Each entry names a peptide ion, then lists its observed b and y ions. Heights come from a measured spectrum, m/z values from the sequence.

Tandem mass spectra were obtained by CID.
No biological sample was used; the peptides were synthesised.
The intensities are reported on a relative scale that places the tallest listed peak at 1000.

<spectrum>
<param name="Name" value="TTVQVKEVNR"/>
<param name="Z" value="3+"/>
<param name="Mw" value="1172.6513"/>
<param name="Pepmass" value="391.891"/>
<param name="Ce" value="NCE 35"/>
<mz>175.119 203.103 323.188 436.751 486.285 517.273 536.809</mz>
<intensity>65 91 13 78 1000 26 182</intensity>
<ann>"y1" "b2" "y5++" "y7++" "y8++" "y4" "y9++"</ann>
</spectrum>

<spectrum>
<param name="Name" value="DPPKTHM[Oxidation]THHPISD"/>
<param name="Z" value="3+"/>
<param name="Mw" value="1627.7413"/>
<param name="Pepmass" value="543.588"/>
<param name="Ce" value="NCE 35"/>
<mz>531.245 568.273 599.775 705.331 708.838</mz>
<intensity>500 250 250 750 1000</intensity>
<ann>"b9++" "y5" "b10++" "y6" "y12++"</ann>
</spectrum>

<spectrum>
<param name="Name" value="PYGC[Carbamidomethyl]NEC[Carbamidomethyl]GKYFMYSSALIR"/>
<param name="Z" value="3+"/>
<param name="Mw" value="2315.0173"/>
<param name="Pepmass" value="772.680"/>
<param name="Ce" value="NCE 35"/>
<mz>261.123 288.203 318.145 401.287 405.229 470.750 472.324 478.175 533.708 544.284 559.356 592.218 615.239 625.816 646.388 688.774 689.863 718.374 721.261 754.294 798.389 809.452 835.825 862.910 879.341 881.292 919.932 922.857 938.313 940.492 958.376 999.947 1014.918 1028.458 1066.408 1071.460 1087.560 1109.990 1229.471 1250.624 1376.540 1507.580</mz>
<intensity>30 10 20 30 10 10 60 30 20 40 140 50 100 50 330 90 80 100 150 540 80 520 40 30 50 80 90 50 50 350 70 60 40 1000 110 60 270 240 20 120 20 10</intensity>
<ann>"b2" "y2" "b3" "y3" "y7++" "y8++" "y4" "b4" "b9++" "y9++" "y5" "b5" "b10++" "y10++" "y6" "b11++" "y11++" "y12++" "b6" "b12++" "y13++" "y7" "b13++" "y14++" "b14++" "b7" "y15++" "b15++" "b8" "y8" "b16++" "y16++" "b17++" "y17++" "b9" "b18++" "y9" "y18++" "b10" "y10" "b11" "b12"</ann>
</spectrum>

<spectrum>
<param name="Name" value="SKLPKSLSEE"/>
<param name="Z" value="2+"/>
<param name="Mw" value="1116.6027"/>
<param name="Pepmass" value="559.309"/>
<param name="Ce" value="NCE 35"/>
<mz>216.134 277.103 329.218 364.135 426.271 451.745 477.219 485.782 515.793 692.346 754.482 789.399 841.514 902.483 970.557</mz>
<intensity>190 10 240 20 10 20 30 90 50 30 60 1000 50 440 60</intensity>
<ann>"b2" "y2" "b3" "y3" "b4" "y8++" "y4" "b9++" "y9++" "y6" "b7" "y7" "b8" "y8" "b9"</ann>
</spectrum>